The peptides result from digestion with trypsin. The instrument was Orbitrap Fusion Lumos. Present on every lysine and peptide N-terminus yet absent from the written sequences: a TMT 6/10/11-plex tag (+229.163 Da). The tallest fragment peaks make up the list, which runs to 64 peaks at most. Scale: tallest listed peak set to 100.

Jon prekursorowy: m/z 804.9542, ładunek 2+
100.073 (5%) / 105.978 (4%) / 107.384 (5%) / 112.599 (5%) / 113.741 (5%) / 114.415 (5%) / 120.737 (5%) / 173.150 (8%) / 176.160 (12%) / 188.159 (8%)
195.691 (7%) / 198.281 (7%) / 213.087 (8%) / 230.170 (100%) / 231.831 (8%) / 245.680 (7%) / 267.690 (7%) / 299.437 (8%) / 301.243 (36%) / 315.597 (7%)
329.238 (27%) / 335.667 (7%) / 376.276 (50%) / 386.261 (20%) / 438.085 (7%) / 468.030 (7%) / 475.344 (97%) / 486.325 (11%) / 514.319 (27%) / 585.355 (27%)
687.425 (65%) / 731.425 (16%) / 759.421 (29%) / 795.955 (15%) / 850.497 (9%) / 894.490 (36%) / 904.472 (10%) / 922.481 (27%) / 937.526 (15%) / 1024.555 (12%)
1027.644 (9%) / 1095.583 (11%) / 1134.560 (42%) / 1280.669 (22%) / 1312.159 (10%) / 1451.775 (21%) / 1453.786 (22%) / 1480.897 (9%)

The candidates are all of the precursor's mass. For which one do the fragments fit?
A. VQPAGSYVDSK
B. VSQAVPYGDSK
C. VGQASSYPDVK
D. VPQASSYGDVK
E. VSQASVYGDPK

C: VGQASSYPDVK.

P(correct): 99%
What each peak is:
213.087,internal PD
230.170,intact tag
301.243,a1
329.238,b1
376.276,y1
386.261,b2
475.344,y2
486.325,a3
514.319,b3
585.355,b4
687.425,y4
731.425,a6
759.421,b6
795.955,precursor-H2O²⁺
894.490,a7
904.472,b7-H2O
922.481,b7
937.526,y6
1024.555,y7
1095.583,y8
1134.560,b9
1280.669,y10